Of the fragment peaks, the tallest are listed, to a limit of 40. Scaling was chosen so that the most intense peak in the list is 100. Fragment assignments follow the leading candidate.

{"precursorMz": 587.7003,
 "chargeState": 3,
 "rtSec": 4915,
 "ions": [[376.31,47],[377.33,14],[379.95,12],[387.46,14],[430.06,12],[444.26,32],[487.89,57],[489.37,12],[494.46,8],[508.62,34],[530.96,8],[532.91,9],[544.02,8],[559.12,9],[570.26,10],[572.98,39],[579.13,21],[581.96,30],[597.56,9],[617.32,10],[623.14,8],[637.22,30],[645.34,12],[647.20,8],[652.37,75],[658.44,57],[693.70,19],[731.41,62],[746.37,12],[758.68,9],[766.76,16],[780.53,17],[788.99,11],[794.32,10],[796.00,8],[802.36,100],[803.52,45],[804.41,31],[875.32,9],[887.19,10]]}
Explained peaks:
- y1 +K(tmt), 376.31
- y2 +L, 489.37
- y3 +Q, 617.32
- y4 +E, 746.37
- y5 +E, 875.32
- b2^2 +(tmt)-K(tmt)W, 387.46
- b4^2 +LE, 508.62
- b5^2 +E, 572.98
- b6^2 +Q, 637.22
- b7^2 +L, 693.70
- precursor-H2O^3, 581.96
- y1 M+1, 377.33
Possible identities:
#1 (tmt)-K(tmt)WLEEQLK(tmt), 99%
Mods: a TMT 6/10/11-plex tag on the N-terminus, a TMT 6/10/11-plex tag on K1 and a TMT 6/10/11-plex tag on K8
Elemental formula: C74[13C]12H140N15[15N]3O20
Monoisotopic mass: 1760.0805 Da
Precursor mass error: -0.8 ppm
Explained intensity: 29%
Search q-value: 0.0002
Source protein: Golgin subfamily A member 3 (GOLGA3, Q08378)
Protein positions: 156-163
Species: Homo sapiens
Measured neutral mass: 1760.079 Da
Residues the ladder does not order: K1-W2

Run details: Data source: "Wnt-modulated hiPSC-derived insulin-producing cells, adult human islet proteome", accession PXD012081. Origin (species): Homo sapiens. The study tests whether modulating Wnt signalling (WNT3A, WNT4, WNT5A, WNT5B, WNT5A plus WNT5B, or the tankyrase inhibitor G007-LK) helps hiPSC-derived stage 7 insulin-producing cells mature toward adult human islets. Cells from three hiPSC lines at stages S6, S7 day 7, S7 day 14 and Wnt-modulated S7 cells, together with pooled adult human islets, were compared by TMT 11-plex global proteomics. Each LC-MS run is one basic-pH fraction of a multiplexed pool, so each run holds all conditions. Proteins were proteolysed with trypsin. The spectra come from Orbitrap Fusion, and fragmentation was by CID. Expect fragment mass errors of up to 0.5 m/z.